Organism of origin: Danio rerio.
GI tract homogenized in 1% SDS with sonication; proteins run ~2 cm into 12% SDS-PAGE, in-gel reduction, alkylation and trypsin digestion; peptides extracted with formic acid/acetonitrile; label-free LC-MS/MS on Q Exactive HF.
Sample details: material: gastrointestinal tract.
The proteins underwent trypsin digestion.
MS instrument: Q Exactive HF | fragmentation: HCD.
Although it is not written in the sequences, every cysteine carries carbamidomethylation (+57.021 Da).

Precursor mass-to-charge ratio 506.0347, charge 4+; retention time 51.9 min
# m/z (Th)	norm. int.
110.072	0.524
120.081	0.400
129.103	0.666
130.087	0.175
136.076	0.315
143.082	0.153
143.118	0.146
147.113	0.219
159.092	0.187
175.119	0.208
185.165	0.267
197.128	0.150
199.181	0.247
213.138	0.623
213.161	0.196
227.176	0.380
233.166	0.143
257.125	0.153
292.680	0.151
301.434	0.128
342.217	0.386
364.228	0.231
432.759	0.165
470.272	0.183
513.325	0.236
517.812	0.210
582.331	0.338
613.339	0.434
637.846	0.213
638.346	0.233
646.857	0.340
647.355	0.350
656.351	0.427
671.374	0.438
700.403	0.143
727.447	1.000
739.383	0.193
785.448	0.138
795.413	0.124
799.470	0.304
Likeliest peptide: QLKPYVEEGLHPQTIIR, probability 90%
Elemental formula: C92H149N25O26
Calculated mass: 2020.1106 Da
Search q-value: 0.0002
From protein: T-complex protein 1 subunit eta (cct7, Q8JHG7)
Precursor neutral mass: 2020.110 Da
Peaks accounted for: 175.119 is y1; 727.447 is y6; 364.228 is y6++; 432.759 is y7++; 517.812 is y9++; 582.331 is y10++; 646.857 is y11++; 637.846 is y11-H2O++; 638.346 is y11-NH3++; 613.339 is b5-NH3; 110.072 is immonium H; 136.076 is immonium Y; 647.355 is y11++ M+1